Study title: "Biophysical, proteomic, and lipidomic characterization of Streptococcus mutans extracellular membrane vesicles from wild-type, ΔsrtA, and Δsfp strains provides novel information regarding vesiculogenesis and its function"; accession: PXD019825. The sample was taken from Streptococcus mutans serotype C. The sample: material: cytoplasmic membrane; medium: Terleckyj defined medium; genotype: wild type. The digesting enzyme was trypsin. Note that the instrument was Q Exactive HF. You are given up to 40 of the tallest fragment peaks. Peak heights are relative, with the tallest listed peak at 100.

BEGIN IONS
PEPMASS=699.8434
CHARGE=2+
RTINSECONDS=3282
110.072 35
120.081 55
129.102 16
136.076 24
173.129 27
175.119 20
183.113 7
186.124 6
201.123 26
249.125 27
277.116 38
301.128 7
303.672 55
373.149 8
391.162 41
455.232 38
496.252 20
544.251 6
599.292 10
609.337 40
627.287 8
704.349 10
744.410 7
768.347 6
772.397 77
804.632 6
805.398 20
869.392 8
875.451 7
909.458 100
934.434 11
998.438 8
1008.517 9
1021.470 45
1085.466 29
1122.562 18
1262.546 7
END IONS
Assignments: 175.119 -> y1, 496.252 -> y4, 609.337 -> y5, 772.397 -> y6, 909.458 -> y7, 455.232 -> y7^2, 1008.517 -> y8, 1122.562 -> y9, 277.116 -> b2, 391.162 -> b3, 627.287 -> b5, 373.149 -> b3-H2O, 249.125 -> a2, 599.292 -> a5, 301.128 -> HY internal, 110.072 -> immonium H, 120.081 -> immonium F, 136.076 -> immonium Y
Possible identities:
- FENVHYLSFSR: 99%
Mods: none | Backbone bonds with an ion: 7 of 10
Probable co-eluting peptide: ISISETGNQM(+15.99)FR, 2+, precursor 699.84. Ions: 201.123 -> b2, 768.347 -> y6, 869.392 -> y7, 998.438 -> y8, 1085.466 -> y9